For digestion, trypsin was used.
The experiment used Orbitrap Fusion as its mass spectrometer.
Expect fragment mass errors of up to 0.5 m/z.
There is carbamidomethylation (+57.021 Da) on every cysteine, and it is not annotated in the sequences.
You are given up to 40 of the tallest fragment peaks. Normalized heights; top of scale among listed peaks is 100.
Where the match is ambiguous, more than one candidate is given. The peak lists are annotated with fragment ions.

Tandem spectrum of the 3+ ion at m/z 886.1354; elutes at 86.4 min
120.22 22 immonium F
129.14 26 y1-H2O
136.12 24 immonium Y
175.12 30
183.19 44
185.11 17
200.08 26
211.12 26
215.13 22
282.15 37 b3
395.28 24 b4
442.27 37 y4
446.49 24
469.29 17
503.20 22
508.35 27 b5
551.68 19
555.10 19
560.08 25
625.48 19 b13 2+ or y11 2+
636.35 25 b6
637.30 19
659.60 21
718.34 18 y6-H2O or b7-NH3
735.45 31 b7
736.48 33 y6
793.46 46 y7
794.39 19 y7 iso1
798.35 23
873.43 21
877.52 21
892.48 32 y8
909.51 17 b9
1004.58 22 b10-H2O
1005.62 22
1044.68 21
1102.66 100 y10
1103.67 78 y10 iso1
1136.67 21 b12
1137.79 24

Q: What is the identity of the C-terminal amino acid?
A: Lysine (K).

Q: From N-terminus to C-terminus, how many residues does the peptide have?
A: It has 26 residues.

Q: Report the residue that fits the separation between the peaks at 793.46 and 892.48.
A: The gap amounts to 99.02; the matching residue is valine (V) at residue mass 99.07.

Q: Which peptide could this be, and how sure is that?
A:
- SGHIIQVSSIGGISAFPLVGMYHASK [confident, 99%]

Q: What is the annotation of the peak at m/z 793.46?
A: m/z 793.46 = y7; the last 7 residues (GMYHASK), charge 1+.

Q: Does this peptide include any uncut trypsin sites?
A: No site was missed.